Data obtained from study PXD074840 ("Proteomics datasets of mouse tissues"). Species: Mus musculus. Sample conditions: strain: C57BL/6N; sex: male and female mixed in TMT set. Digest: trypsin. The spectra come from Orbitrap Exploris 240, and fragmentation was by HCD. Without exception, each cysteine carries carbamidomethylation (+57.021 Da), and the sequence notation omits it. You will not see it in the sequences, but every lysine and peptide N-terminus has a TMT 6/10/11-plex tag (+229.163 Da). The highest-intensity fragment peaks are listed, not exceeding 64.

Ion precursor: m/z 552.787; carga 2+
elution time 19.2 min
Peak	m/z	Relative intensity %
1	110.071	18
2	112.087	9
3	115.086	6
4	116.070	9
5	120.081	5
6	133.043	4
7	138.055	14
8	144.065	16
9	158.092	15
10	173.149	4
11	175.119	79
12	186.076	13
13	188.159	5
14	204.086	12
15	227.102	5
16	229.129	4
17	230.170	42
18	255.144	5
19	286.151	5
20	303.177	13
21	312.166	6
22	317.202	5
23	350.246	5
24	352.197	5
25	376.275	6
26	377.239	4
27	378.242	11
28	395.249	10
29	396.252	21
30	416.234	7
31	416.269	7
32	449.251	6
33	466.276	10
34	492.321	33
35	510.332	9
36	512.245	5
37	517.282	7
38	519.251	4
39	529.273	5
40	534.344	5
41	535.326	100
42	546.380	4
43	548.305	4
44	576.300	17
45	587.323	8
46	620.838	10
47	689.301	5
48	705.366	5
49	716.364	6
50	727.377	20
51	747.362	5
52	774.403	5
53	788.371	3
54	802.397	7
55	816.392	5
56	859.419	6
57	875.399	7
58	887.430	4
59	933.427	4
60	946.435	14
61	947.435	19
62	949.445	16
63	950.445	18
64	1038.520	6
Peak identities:
ion	m/z
y1	175.119
y3	303.177
y5	529.273
y6	689.301
y7	788.371
b1	317.202
b2	416.269
b3	576.300
b5	802.397
b6	859.419
y1-NH3	158.092
y2-NH3	229.129
y3-NH3	286.151
y5-NH3	512.245
a3	548.305
a5	774.403
imm R-NH3	112.087
imm C(cam)	133.043
tag ion	230.170
Peptide matches: {"SVCPEGAR": "very strong, 99%"}
Modified residues: only the fixed ones
Chemical formula: C42[13C]4H78N13[15N]O15S
Calculated monoisotopic mass: 1103.5596 Da
From protein: Epidermal growth factor receptor kinase substrate 8 (Eps8, Q08509)
Measured neutral mass: 1103.559 Da
Order not shown by the fragments: P4-E5